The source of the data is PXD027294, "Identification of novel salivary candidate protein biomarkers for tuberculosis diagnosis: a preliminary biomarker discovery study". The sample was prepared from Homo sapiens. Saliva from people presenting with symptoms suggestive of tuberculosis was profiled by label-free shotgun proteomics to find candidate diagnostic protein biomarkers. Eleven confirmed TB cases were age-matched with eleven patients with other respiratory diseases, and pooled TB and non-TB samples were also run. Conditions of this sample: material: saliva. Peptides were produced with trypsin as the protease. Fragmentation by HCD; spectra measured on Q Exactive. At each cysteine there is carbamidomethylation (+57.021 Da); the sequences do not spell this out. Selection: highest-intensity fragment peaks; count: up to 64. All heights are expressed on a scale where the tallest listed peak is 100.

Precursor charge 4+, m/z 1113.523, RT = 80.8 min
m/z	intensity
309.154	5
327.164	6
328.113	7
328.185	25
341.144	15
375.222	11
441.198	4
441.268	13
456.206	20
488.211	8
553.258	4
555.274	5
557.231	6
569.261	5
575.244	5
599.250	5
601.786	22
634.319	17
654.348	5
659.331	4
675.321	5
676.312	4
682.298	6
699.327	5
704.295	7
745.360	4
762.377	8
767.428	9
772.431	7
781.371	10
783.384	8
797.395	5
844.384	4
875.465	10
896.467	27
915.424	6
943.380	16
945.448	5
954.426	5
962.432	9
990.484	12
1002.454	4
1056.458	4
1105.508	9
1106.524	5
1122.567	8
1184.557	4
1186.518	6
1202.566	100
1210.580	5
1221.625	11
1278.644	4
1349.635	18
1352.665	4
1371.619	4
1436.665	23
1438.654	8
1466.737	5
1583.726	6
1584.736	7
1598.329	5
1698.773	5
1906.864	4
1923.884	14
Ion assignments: [(375.222, "y3"), (634.319, "y5"), (762.377, "y6"), (875.465, "y7"), (990.484, "y8"), (1105.508, "y9"), (553.258, "y9^2+"), (1202.566, "y10"), (601.786, "y10^2+"), (1349.635, "y11"), (675.321, "y11^2+"), (1436.665, "y12"), (1583.726, "y13"), (1923.884, "y16"), (962.432, "y16^2+"), (328.185, "b3"), (441.268, "b4"), (309.154, "y5-17^2+"), (1184.557, "y10-18"), (328.113, "int PDD"), (341.144, "int PEN"), (441.198, "int PDDL"), (488.211, "int PENF"), (575.244, "int PENFS"), (1584.736, "y13 isotope")]
Hits:
  VVELPTEEPEVGSTCLASGWGSIEPENFSFPDDLQCVDLK | 90%
PTMs: only the fixed ones; Calculated monoisotopic mass: 4450.0509 Da; Share of listed intensity explained: 58%; Backbone bonds with an ion: 13 of 39; Protein match: Kallikrein-1 (KLK1, P06870); Organism: Homo sapiens; Neutral mass: 4450.063 Da